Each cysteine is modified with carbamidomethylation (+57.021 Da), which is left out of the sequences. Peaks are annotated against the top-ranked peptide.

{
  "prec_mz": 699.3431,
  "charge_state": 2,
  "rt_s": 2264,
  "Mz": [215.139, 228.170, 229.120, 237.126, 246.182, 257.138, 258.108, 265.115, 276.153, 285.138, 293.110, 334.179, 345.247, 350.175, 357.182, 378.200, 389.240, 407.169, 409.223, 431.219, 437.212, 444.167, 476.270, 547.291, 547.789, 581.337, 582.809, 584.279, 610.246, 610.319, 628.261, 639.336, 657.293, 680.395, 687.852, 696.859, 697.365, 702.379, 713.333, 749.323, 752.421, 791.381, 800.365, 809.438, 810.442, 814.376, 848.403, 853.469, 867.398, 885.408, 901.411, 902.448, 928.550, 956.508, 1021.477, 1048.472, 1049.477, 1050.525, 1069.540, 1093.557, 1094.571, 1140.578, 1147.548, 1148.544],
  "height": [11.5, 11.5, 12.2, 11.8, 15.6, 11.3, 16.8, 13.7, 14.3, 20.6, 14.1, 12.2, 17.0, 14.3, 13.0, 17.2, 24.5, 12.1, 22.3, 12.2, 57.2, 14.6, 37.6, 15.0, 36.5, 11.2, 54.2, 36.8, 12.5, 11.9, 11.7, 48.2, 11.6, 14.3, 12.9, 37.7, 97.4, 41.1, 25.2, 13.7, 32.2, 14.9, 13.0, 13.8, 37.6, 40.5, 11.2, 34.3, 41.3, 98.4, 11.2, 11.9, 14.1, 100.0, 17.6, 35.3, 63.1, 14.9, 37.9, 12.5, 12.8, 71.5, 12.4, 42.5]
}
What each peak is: 258.108 [b2+], 276.153 [y2+], 378.200 [internal TIY], 389.240 [y3+], 444.167 [b4+], 476.270 [y4+], 628.261 [b6-H2O+], 639.336 [y5+], 752.421 [y6+], 853.469 [y7+], 1069.540 [y9+], 1140.578 [y10+]
Sequence: [Acetyl]-NTADTTIYSIEK
How sure: 85%
Formula: C60H96N14O24; Calculated mass: 1396.6722 Da; Intensity explained: 21%; Bond coverage: 9 of 11; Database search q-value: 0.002; Measured neutral mass: 1396.672 Da; Residues the ladder does not order: N1-T2, E11-K12

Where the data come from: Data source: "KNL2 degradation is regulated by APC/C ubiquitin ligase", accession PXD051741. Sample from Arabidopsis thaliana. Sample details: extract: IgG bead affinity purification, in-gel tryptic digest. Protease for the digest: trypsin. Mass spectrometer: maXis.